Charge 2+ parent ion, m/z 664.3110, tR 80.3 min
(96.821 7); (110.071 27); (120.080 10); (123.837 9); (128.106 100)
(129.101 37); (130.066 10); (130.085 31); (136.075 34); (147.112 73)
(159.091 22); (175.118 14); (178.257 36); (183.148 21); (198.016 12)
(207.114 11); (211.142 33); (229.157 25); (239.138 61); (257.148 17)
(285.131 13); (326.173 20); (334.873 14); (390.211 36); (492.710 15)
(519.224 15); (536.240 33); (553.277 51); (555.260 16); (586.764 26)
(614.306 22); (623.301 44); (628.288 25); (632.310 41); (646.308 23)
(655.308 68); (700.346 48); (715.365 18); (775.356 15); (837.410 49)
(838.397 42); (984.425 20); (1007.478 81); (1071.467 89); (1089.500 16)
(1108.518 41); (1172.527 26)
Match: [+42.0106]-LTSM[+15.9949]HFYGWK (confidence 45%) or [+42.0106]-ITSM[+15.9949]HFYGWK (confidence 45%)
Observed mass: 1326.607 Da
Labelled peaks (best match):
110.071	immonium H
120.080	immonium F
128.106	a1
129.101	y1-H2O
130.085	y1-NH3
136.075	immonium Y
147.112	y1
159.091	immonium W
229.157	a2
239.138	b2-H2O
257.148	b2
326.173	b3-H2O
390.211	y3
536.240	y8(2+)
553.277	y4
586.764	y9(2+)
628.288	b5
632.310	prec-CH4SO(2+)
655.308	prec-H2O(2+)
700.346	y5
775.356	b6
837.410	y6
984.425	y7
1007.478	y8-CH4SO
1071.467	y8
1108.518	y9-CH4SO
1172.527	y9

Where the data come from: Experimental condition: organism: Saccharomyces cerevisiae. The peptides come from proteins digested with trypsin. Fragmented by HCD.